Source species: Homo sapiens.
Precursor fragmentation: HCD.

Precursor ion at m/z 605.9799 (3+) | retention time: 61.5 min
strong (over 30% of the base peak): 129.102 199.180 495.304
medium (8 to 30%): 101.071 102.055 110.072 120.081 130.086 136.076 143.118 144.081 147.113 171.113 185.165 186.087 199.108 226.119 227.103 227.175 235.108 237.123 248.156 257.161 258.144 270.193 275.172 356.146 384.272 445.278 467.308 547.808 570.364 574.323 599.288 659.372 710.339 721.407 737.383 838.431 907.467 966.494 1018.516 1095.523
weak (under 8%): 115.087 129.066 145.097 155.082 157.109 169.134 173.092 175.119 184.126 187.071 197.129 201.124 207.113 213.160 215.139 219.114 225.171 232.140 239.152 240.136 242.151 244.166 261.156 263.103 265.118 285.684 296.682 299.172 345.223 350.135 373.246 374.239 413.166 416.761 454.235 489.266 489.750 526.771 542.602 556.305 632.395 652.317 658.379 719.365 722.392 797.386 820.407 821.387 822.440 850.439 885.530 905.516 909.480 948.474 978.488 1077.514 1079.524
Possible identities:
1. RIPQPEEGATYEGIQK, 0.50
2. RLPQPEEGATYEGIQK, 0.50
Peak annotations for the leading candidate: 495.304 b4 | 129.102 y1-H2O | 467.308 a4 | 147.113 y1 | 445.278 y4 | 270.193 b2 | 737.383 y6 | 258.144 y2-NH3 | 574.323 y5 | 838.431 y7 | 130.086 y1-NH3 | 136.076 immonium Y | 721.407 b6 | 275.172 y2 | 356.146 PEE internal | 248.156 b4++ | 101.071 immonium Q | 102.055 immonium E | 966.494 y9 | 907.467 b8 | 1095.523 y10 | 257.161 y2-H2O | 454.235 b8++ | 184.126 b3++ | 850.439 b7 | 556.305 y5-H2O | 175.119 b3-H2O++ | 1077.514 y10-H2O | 299.172 GIQ internal | 239.152 b4-H2O++ | 413.166 PEEG internal | 296.682 b5++ | 652.317 y12-H2O++ | 489.750 b9++ | 350.135 YEG internal | 948.474 y9-H2O